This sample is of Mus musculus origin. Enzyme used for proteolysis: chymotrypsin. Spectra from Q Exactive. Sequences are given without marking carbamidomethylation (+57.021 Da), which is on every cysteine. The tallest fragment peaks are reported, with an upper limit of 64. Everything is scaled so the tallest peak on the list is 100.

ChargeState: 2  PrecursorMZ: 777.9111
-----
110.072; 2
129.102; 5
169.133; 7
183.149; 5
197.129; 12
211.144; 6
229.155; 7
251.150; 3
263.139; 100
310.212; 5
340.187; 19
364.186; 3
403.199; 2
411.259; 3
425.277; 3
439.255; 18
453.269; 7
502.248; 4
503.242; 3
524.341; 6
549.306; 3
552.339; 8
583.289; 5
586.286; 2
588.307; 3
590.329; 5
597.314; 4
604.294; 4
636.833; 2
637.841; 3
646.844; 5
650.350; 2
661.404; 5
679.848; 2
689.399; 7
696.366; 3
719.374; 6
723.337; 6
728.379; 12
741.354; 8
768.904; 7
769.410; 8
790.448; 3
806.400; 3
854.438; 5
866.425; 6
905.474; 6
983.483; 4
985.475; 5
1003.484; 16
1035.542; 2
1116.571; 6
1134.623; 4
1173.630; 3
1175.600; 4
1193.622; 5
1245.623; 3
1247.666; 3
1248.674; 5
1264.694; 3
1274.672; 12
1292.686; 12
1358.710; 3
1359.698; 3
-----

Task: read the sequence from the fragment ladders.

For the precursor at m/z 777.9111 in charge state 2+, the neutral mass is 1553.808 Da.

Beginning at water plus a proton (19.018), read the y ions from the C-terminus:
y2 263.139: +244.121 = a gap (could be F + P, or L/I + M, in either order)
y3 364.186: +101.047 = T
y5 549.306: +185.120 = a gap (could be G + K, in either order)
y6 650.350: +101.044 = T
y8 866.425: +216.075 = a gap (could be D + T, or E + S, in either order)
y9 1003.484: +137.059 = H
y10 1116.571: +113.087 = L/I
y11 1245.623: +129.052 = E
Whole peptide (MH+) minus the last y ion: 309.19 = a gap, left open

Series: b; read from: N-terminus; start: a proton (1.007):
b2 197.129: +196.122 = a gap (could be P + V, in either order)
b3 310.212: +113.083 = L/I
b4 439.255: +129.043 = E
b5 552.339: +113.084 = L/I
b6 689.399: +137.060 = H
b7 790.448: +101.049 = T
b8 905.474: +115.026 = D
b10 1134.623: +229.149 = a gap (could be K + T, in either order)
b12 1292.686: +158.063 = a gap (could be A + S, or G + T, in either order)
Subtracting water and the last b ion from MH+: 244.12 = a gap (could be F + P, or L/I + M, in either order)

From b 1134.623, y 549.306 and the neutral mass: 128.11 = K
From b 1134.623, y 364.186 and the neutral mass: 57.01 = G

These singly charged ions give only part of the sequence: [gap 196.122]LELHTDTKGT[gap 244.121]. Each L may be isoleucine.

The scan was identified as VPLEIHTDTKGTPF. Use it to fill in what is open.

196.122 Da is VP, whose residues add up to 196.121.
244.121 Da is PF, whose residues add up to 244.121.
Calculated mass 1553.809 Da; observed 1553.808 Da.

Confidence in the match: 0.99
Interpreted peaks: 110.07 Imm-H, 169.13 a2, 183.15 PL-CO internal, 197.13 b2, 211.14 PL internal, 251.15 IH internal, 263.14 y2, 310.21 b3, 340.19 PLE internal, 364.19 y3, 403.20 y4-H2O, 411.26 a4, 439.26 b4, 453.27 PLEI internal, 502.25 y9++, 524.34 a5, 549.31 y5, 552.34 b5, 590.33 PLEIH internal, 637.84 b12-H2O++, 646.84 b12++, 650.35 y6, 661.40 a6, 679.85 y12++, 689.40 b6, 719.37 y13-H2O++, 728.38 y13++, 768.90 parent-H2O++, 769.41 parent-H2O++ isotope, 790.45 b7, 866.43 y8, 905.47 b8, 985.48 y9-H2O, 1003.48 y9, 1116.57 y10, 1134.62 b10, 1173.63 b11-H2O, 1245.62 y11, 1264.69 a12, 1274.67 b12-H2O, 1292.69 b12